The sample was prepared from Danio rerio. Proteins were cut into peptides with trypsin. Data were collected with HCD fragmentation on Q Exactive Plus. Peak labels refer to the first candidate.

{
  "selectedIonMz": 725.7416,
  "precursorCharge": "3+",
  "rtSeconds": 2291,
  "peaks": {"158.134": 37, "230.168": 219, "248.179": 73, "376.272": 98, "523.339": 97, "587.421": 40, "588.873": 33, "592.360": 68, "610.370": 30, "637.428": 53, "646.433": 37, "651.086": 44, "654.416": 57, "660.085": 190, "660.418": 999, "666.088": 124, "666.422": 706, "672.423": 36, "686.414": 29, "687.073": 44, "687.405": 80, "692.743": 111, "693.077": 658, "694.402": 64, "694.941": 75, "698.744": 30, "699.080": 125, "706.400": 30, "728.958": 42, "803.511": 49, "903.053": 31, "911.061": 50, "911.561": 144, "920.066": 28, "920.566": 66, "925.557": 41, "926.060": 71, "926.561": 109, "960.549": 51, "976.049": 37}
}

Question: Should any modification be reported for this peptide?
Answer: Yes. Reportable: a TMT 6/10/11-plex tag on the N-terminus, a TMT 6/10/11-plex tag on K1, phosphorylation on S3, a TMT 6/10/11-plex tag on K5, phosphorylation on S7 and a TMT 6/10/11-plex tag on K9.

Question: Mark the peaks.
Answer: 376.272 y1 | 523.339 y2 | 587.421 b1 | 686.414 b5++ | 592.360 y3-H3PO4 | 706.400 y4-H3PO4 | 588.873 y6-H3PO4++ | 803.511 b3-H3PO4 | 637.428 b5-H3PO4++ | 693.077 precursor-H3PO4+++ | 230.168 cleaved tag

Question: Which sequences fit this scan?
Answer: (tmt)-K(tmt)FS(ph)LK(tmt)NS(ph)FK(tmt)
Reliability: 0.99

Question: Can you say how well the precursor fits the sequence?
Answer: The expected m/z is 725.7432, making the error -2.2 ppm.

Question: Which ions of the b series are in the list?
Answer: b1 and b5.